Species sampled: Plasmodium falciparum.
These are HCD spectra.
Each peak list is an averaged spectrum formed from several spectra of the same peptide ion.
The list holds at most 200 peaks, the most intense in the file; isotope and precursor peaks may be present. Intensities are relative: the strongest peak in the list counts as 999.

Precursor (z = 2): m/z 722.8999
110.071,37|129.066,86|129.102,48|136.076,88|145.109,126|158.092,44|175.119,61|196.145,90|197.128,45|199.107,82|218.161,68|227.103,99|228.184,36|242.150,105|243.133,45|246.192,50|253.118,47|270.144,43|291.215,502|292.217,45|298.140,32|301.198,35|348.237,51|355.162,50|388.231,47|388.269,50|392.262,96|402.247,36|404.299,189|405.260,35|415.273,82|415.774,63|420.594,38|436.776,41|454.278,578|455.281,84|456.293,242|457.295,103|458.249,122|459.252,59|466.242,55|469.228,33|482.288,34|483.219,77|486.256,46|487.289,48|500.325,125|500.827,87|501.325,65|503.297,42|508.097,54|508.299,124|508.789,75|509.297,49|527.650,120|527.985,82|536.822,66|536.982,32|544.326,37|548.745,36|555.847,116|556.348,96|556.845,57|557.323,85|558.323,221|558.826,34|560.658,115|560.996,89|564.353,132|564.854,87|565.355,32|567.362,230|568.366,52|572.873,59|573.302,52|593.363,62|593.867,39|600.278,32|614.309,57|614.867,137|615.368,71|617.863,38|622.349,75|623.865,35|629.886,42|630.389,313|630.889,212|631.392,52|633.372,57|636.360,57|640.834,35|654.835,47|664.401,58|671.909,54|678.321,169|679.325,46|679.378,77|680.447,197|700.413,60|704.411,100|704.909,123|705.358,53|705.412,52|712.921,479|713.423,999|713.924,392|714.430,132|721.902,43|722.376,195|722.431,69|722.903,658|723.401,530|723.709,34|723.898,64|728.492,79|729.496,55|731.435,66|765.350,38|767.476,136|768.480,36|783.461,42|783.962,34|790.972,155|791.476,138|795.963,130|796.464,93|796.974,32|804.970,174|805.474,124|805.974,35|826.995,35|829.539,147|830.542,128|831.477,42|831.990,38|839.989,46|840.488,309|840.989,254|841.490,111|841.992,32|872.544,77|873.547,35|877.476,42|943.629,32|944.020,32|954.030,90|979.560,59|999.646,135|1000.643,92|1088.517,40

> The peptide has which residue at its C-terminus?
Lysine, K.

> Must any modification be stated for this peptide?
Yes. Reportable: an iTRAQ 4-plex tag on the N-terminus and an iTRAQ 4-plex tag on K10.

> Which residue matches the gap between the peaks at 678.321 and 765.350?
Gap: 87.029 | Match: serine (S) | Residue mass: 87.032

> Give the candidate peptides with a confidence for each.
#1 [+144.1021]-TYGPDSLIYK[+144.1021] (confidence 0.99)

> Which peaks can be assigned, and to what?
{"136.076": "imm(Y)", "145.109": "tag ion", "218.161": "a(1)", "291.215": "y(1)", "292.217": "y(1) iso1", "454.278": "y(2)", "455.281": "y(2) iso1", "466.242": "b(3)", "567.362": "y(3)", "568.366": "y(3) iso1", "678.321": "b(5)", "679.325": "b(5) iso1", "680.447": "y(4)", "722.903": "precursor^2", "723.401": "precursor^2 iso1", "723.898": "precursor^2 iso2", "765.350": "b(6)", "767.476": "y(5)", "768.480": "y(5) iso1", "979.560": "y(7)"}